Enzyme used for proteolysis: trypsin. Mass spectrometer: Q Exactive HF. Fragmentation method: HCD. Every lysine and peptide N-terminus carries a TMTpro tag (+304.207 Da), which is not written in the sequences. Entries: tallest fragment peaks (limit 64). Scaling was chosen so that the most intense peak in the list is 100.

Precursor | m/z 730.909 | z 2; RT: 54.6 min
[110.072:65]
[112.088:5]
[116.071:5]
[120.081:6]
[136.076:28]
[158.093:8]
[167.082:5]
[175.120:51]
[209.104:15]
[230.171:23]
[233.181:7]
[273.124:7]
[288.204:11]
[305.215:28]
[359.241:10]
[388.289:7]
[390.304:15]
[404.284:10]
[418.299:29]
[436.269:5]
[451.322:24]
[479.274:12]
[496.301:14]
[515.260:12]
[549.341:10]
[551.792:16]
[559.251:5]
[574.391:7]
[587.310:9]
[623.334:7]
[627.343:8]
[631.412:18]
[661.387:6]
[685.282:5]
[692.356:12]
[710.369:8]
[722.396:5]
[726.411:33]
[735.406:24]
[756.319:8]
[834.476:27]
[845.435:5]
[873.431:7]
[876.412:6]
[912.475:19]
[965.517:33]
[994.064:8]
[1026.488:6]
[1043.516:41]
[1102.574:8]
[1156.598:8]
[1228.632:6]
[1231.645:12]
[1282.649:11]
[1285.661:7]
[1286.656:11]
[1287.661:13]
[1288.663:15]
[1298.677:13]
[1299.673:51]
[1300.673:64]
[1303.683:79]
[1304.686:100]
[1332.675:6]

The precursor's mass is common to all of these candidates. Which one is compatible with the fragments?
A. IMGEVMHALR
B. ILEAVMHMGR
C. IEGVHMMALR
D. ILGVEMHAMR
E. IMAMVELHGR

Choose A, IMGEVMHALR. Matched b and y ions stand at 16 for A, 3 for B, 8 for C, 3 for D and 5 for E.

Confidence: confident, 99%
Fragment annotation:
  175.120 y1 +R
  288.204 y2 +L
  359.241 y3 +A
  496.301 y4 +H
  627.343 y5 +M
  726.411 y6 +V
  912.475 y8 +GE
  1043.516 y9 +M
  418.299 b1 +I
  549.341 b2 +M
  735.406 b4 +GE
  834.476 b5 +V
  965.517 b6 +M
  1102.574 b7 +H
  551.792 b7^2+
  587.310 b8^2+ +A
  158.093 y1-NH3
  479.274 y4-NH3
  1026.488 y9-NH3
  390.304 a1
  722.396 p-NH3^2+
  110.072 imm(H)
  112.088 imm(R-NH3)
  305.215 tag ion